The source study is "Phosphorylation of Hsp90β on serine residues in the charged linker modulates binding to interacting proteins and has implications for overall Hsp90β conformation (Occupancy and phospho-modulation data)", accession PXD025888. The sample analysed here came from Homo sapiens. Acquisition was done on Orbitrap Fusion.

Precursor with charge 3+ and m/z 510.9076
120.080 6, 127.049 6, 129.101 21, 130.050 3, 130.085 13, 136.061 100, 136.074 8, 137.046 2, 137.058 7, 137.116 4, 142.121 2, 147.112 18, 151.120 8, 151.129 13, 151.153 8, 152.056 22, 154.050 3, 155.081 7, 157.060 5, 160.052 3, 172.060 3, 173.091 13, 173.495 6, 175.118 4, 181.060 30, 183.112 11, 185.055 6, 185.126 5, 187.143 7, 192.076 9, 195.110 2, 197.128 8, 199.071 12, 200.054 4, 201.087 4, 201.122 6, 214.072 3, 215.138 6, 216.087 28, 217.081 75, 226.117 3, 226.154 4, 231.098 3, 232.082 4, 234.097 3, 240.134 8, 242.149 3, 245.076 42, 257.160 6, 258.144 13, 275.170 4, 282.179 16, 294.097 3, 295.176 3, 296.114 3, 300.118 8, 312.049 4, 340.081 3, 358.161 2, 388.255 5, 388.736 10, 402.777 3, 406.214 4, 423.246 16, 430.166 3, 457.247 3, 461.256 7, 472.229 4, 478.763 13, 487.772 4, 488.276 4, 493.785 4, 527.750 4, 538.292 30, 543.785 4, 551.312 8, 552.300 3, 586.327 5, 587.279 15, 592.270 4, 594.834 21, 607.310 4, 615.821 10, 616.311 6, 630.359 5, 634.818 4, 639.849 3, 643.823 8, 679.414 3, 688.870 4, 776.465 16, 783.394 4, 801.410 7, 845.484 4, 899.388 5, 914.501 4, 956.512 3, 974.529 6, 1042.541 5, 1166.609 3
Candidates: {"DELTES[Phospho]PKYIQK": 0.99}
Elemental formula: C64H104N15O26P | Calculated monoisotopic mass: 1529.7015 Da | Share of listed intensity explained: 40%
Assignments: y1-H2O (129.101), y1-NH3 (130.085), imm. Y (136.074), y1 (147.112), a2 (217.081), b2 (245.076), y2-H2O (257.160), y2-NH3 (258.144), y2 (275.170), b3 (358.161), y3 (388.255), y6++ (388.736), y7-H3PO4++ (423.246), y7++ (472.229), y8-H3PO4++ (487.772), y8-H3PO4++ M+1 (488.276), y8-H2O++ (527.750), y9-H3PO4++ (538.292), y4 (551.312), y9++ (587.279), y10-H3PO4++ (594.834), internal-PKYIQ (630.359), y10-H2O++ (634.818), y10++ (643.823), y5 (679.414), y6 (776.465), y7-H3PO4 (845.484), y8-H3PO4 (974.529)